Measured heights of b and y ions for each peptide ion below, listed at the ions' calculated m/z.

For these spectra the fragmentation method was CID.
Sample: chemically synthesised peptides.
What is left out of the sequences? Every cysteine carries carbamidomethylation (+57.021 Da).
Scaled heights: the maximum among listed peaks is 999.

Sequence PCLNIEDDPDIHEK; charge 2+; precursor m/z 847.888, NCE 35
258.091 53 "b2"
276.155 25 "y2"
371.175 87 "b3"
413.214 99 "y3"
427.206 14 "y7^2"
484.720 16 "y8^2"
485.218 120 "b4"
526.298 249 "y4"
598.302 267 "b5"
605.783 4 "y10^2"
641.325 17 "y5"
710.314 72 "b12^2"
719.346 40 "y12^2"
727.344 100 "b6"
738.378 999 "y6"
774.835 123 "b13^2"
799.362 80 "y13^2"
853.405 44 "y7"
957.398 587 "b8"
968.432 188 "y8"
1097.475 399 "y9"
1169.478 227 "b10"
1210.559 154 "y10"
1282.562 105 "b11"
1324.602 161 "y11"
1419.621 76 "b12"
1437.686 155 "y12"
1548.663 10 "b13"
1597.716 2 "y13"

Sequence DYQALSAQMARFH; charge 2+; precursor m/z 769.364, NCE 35
279.098 37 "b2"
303.145 87 "y2"
407.156 143 "b3"
459.246 208 "y3"
474.229 12 "y8^2"
478.193 374 "b4"
530.283 258 "y4"
566.290 100 "y10^2"
591.277 155 "b5"
618.296 160 "b11^2"
630.319 149 "y11^2"
661.324 359 "y5"
678.309 86 "b6"
691.830 6 "b12^2"
711.851 485 "y12^2"
749.346 43 "b7"
789.382 338 "y6"
860.420 409 "y7"
877.405 45 "b8"
947.452 999 "y8"
1008.445 83 "b9"
1060.536 317 "y9"
1079.483 51 "b10"
1131.573 269 "y10"
1235.584 301 "b11"
1259.631 20 "y11"
1382.652 383 "b12"

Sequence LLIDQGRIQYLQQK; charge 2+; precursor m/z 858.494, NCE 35
275.171 67 "y2"
340.259 31 "b3"
398.737 2 "b7^2"
403.230 116 "y3"
455.279 83 "b8^2"
455.286 83 "b4"
516.314 254 "y4"
567.325 15 "y9^2"
583.345 82 "b5"
600.840 170 "b10^2"
631.354 998 "y10^2"
640.366 25 "b6"
657.382 92 "b11^2"
679.377 410 "y5"
688.868 125 "y11^2"
721.412 121 "b12^2"
745.410 416 "y12^2"
785.441 157 "b13^2"
796.468 199 "b7"
801.952 176 "y13^2"
807.436 186 "y6"
909.552 257 "b8"
920.520 121 "y7"
1037.610 698 "b9"
1076.621 31 "y8"
1133.643 183 "y9"
1200.674 663 "b10"
1261.701 139 "y10"
1313.758 999 "b11"
1376.728 112 "y11"
1441.816 766 "b12"
1489.812 49 "y12"
1569.875 145 "b13"
1602.896 8 "y13"

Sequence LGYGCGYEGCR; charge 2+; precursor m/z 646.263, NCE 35
334.176 61 "b3"
335.150 84 "y2"
342.642 6 "y5^2"
371.153 21 "y6^2"
391.198 66 "b4"
392.171 445 "y3"
451.168 137 "y7^2"
479.679 79 "y8^2"
521.214 385 "y4"
551.228 131 "b5"
561.211 999 "y9^2"
589.721 373 "y10^2"
608.250 37 "b6"
684.277 204 "y5"
741.298 759 "y6"
771.313 114 "b7"
900.356 131 "b8"
901.329 450 "y7"
957.377 25 "b9"
958.351 817 "y8"
1117.408 59 "b10"
1121.414 79 "y9"
1178.435 79 "y10"

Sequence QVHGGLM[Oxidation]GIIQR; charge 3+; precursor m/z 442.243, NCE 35
152.092 1 "y2^2"
175.119 52 "y1"
183.100 17 "b3^2"
208.634 56 "y3^2"
228.134 10 "b2"
240.122 7 "b5^2"
265.176 17 "y4^2"
293.687 25 "y5^2"
296.664 16 "b6^2"
303.178 161 "y2"
365.193 13 "b3"
367.205 209 "y6^2"
370.181 233 "b7^2"
398.692 136 "b8^2"
416.262 999 "y3"
422.215 17 "b4"
423.747 90 "y7^2"
452.258 7 "y8^2"
455.234 190 "b9^2"
479.236 10 "b5"
480.768 44 "y9^2"
511.776 66 "b10^2"
529.346 67 "y4"
549.298 82 "y10^2"
586.367 451 "y5"
592.320 79 "b6"
598.832 10 "y11^2"
733.403 27 "y6"
739.356 33 "b7"
796.377 73 "b8"
909.461 25 "b9"
1022.545 1 "b10"

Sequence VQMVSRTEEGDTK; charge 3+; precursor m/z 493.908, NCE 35
147.113 2 "y1"
182.097 3 "y3^2"
228.134 235 "b2"
248.160 160 "y2"
275.129 2 "y5^2"
339.651 1 "y6^2"
351.192 12 "b6^2"
359.175 44 "b3"
363.187 4 "y3"
390.175 2 "y7^2"
401.716 17 "b7^2"
420.209 16 "y4"
458.243 24 "b4"
466.237 30 "b8^2"
468.225 26 "y8^2"
511.741 69 "y9^2"
530.758 21 "b9^2"
545.275 5 "b5"
549.251 24 "y5"
559.269 12 "b10^2"
561.275 236 "y10^2"
616.782 230 "b11^2"
626.796 999 "y11^2"
667.306 9 "b12^2"
678.294 7 "y6"
690.825 132 "y12^2"
701.376 5 "b6"
779.342 7 "y7"
802.424 7 "b7"
931.467 5 "b8"
935.443 1 "y8"
1117.531 1 "b10"

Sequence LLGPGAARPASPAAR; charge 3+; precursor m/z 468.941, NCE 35
159.100 1 "y3^2"
175.119 3 "y1"
207.627 2 "y4^2"
227.175 134 "b2"
246.156 2 "y2"
251.143 1 "y5^2"
284.197 34 "b3"
317.193 1 "y3"
335.188 7 "y7^2"
368.727 16 "b8^2"
381.250 3 "b4"
413.238 12 "y8^2"
414.246 9 "y4"
417.253 2 "b9^2"
438.271 6 "b5"
448.757 50 "y9^2"
484.275 19 "y10^2"
496.288 3 "b11^2"
501.278 4 "y5"
509.308 14 "b6"
512.786 49 "y11^2"
561.312 121 "y12^2"
572.315 3 "y6"
580.333 7 "b13^2"
580.345 7 "b7"
589.823 999 "y13^2"
615.851 2 "b14^2"
646.365 111 "y14^2"
669.368 10 "y7"
736.446 3 "b8"
825.469 1 "y8"
833.499 1 "b9"
896.506 1 "y9"
904.536 1 "b10"
991.568 1 "b11"

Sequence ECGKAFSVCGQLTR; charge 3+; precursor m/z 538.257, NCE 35
175.119 34 "y1"
195.129 2 "y3^2"
238.102 9 "b4^2"
259.158 21 "y4^2"
276.167 192 "y2"
287.669 58 "y5^2"
290.081 20 "b2"
347.102 53 "b3"
347.155 53 "b6^2"
367.684 543 "y6^2"
389.251 242 "y3"
390.671 53 "b7^2"
417.219 302 "y7^2"
440.205 156 "b8^2"
460.735 264 "y8^2"
475.197 12 "b4"
517.309 150 "y4"
520.220 120 "b9^2"
546.234 6 "b5"
569.787 52 "y10^2"
574.331 864 "y5"
612.760 7 "b11^2"
633.835 15 "y11^2"
662.346 212 "y12^2"
669.302 28 "b12^2"
693.302 18 "b6"
719.826 15 "b13^2"
734.361 999 "y6"
742.361 22 "y13^2"
780.334 19 "b7"
833.430 50 "y7"
879.403 30 "b8"
920.462 25 "y8"
1039.434 3 "b9"
1067.530 1 "y9"
1138.567 1 "y10"
1224.514 1 "b11"

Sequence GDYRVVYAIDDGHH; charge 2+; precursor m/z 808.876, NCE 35
293.136 2 "y2"
336.119 1 "b3"
350.157 22 "y3"
427.214 1 "b7^2"
464.201 1 "y8^2"
465.184 46 "y4"
492.220 7 "b4"
519.274 4 "b9^2"
563.270 8 "y10^2"
580.211 26 "y5"
591.289 8 "b5"
634.301 1 "b11^2"
641.320 4 "y11^2"
690.357 24 "b6"
693.295 21 "y6"
722.852 999 "y12^2"
731.341 109 "b13^2"
764.332 27 "y7"
780.365 7 "y13^2"
853.420 15 "b7"
924.457 20 "b8"
927.396 28 "y8"
1026.464 7 "y9"
1037.542 45 "b9"
1125.532 10 "y10"
1152.568 99 "b10"
1267.595 71 "b11"
1324.617 25 "b12"
1444.697 3 "y12"
1461.676 70 "b13"

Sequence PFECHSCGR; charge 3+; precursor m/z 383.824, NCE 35
175.119 85 "y1"
196.589 11 "y3^2"
232.140 45 "y2"
240.105 47 "y4^2"
245.128 130 "b2"
308.635 78 "y5^2"
336.134 251 "b5^2"
374.171 407 "b3"
379.650 16 "b6^2"
388.650 66 "y6^2"
392.171 126 "y3"
453.171 518 "y7^2"
479.203 444 "y4"
488.176 59 "b8^2"
526.705 999 "y8^2"
534.202 34 "b4"
616.262 50 "y5"
671.261 18 "b5"
758.293 6 "b6"
776.293 18 "y6"

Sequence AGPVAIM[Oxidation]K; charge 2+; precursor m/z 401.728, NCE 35
129.066 10 "b2"
147.113 8 "y1"
226.119 11 "b3"
239.638 1 "y4^2"
289.173 1 "y5^2"
294.148 14 "y2"
325.187 27 "b4"
337.699 999 "y6^2"
366.210 104 "y7^2"
396.224 2 "b5"
407.232 22 "y3"
478.269 108 "y4"
509.308 11 "b6"
577.338 30 "y5"
656.344 18 "b7"
674.391 39 "y6"
731.412 6 "y7"

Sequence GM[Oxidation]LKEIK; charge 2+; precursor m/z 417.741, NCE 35
147.113 179 "y1"
205.064 88 "b2"
223.625 1 "b4^2"
259.171 4 "y4^2"
260.197 999 "y2"
288.147 54 "b5^2"
315.713 31 "y5^2"
318.148 70 "b3"
344.689 14 "b6^2"
389.231 146 "y6^2"
389.239 146 "y3"
446.243 110 "b4"
517.334 100 "y4"
575.286 938 "b5"
630.419 229 "y5"
688.370 404 "b6"
777.454 1 "y6"